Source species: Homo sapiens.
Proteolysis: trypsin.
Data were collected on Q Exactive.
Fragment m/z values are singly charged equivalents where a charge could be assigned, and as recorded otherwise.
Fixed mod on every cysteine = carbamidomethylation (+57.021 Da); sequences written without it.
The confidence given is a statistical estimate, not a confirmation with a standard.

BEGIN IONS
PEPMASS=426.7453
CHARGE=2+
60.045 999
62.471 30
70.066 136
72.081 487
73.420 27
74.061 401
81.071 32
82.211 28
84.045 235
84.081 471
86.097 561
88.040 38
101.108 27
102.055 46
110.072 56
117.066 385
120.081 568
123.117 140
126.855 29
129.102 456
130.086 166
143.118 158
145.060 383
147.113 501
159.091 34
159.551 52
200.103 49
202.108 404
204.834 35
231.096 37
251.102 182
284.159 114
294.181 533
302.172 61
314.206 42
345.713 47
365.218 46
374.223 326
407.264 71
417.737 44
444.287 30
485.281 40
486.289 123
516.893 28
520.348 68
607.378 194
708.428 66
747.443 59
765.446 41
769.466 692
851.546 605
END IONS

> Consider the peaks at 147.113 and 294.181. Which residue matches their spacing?
gap=147.068; residue=phenylalanine (F); residue mass=147.068

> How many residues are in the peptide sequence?
8 residues in total.

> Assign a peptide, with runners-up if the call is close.
SGTSLIFK (firm, 99%)

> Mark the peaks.
| m/z | ion |
|---|---|
| 147.11 | y1 |
| 294.18 | y2 |
| 407.26 | y3 |
| 520.35 | y4 |
| 607.38 | y5 |
| 708.43 | y6 |
| 765.45 | y7 |
| 145.06 | b2 |
| 129.10 | y1-H2O |
| 130.09 | y1-NH3 |
| 345.71 | y6-H2O++ |
| 747.44 | y7-H2O |
| 374.22 | y7-H2O++ |
| 60.05 | a1 |
| 117.07 | a2 |
| 417.74 | p-H2O++ |
| 284.16 | int TSL-H2O |
| 302.17 | int TSL |
| 314.21 | int SLI |
| 74.06 | T immonium |
| 84.08 | K-NH3 immonium |
| 86.10 | L/I immonium |
| 101.11 | K immonium |
| 120.08 | F immonium |

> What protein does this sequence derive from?
Reelin (RELN, P78509), residues 1835 to 1842.

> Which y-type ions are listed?
y1, y2, y3, y4, y5, y6 and y7.